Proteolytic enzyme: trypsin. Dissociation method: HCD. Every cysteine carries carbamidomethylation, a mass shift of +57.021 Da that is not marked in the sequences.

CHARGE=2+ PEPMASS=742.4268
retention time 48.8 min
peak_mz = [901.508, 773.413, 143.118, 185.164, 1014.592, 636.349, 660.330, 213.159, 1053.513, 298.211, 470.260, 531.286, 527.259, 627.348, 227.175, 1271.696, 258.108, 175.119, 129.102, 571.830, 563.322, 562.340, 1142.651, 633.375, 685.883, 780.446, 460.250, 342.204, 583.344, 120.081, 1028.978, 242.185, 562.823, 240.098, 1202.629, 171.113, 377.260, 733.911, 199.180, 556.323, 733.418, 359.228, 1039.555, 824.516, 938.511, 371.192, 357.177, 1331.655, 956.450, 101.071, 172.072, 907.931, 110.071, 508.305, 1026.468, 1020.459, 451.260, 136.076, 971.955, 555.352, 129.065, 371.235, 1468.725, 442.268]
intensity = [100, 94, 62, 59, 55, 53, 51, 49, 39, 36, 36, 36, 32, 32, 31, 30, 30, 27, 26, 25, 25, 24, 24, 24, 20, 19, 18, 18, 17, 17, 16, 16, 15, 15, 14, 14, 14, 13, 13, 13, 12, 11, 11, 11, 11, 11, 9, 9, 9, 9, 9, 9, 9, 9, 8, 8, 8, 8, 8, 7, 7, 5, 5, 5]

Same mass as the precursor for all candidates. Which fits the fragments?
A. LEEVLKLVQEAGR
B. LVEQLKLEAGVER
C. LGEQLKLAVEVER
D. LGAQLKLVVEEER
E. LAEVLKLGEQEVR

Choice B (LVEQLKLEAGVER). Compare the matched b and y ions: 2 for A, 18 for B, 3 for C, 3 for D and 5 for E.

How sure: very high
Identified fragments: immonium Q at 101.071 | internal-AG at 129.065 | y1 at 175.119 | a2 at 185.164 | b2 at 213.159 | internal-EQ-H2O at 240.098 | internal-LK at 242.185 | internal-EQ at 258.108 | b3 at 342.204 | internal-VEQ at 357.177 | internal-EQL at 371.192 | a4 at 442.268 | y8 2+ at 451.260 | y4 at 460.250 | b4 at 470.260 | y5 at 531.286 | a5 at 555.352 | y10-H2O 2+ at 562.823 | y10 2+ at 571.830 | b5 at 583.344 | y11-H2O 2+ at 627.348 | y11 2+ at 636.349 | y6 at 660.330 | y12 2+ at 685.883 | p-H2O 2+ at 733.418 | p-NH3 2+ at 733.911 | y7 at 773.413 | b7 at 824.516 | y8 at 901.508 | y9 at 1014.592 | y10 at 1142.651 | y11 at 1271.696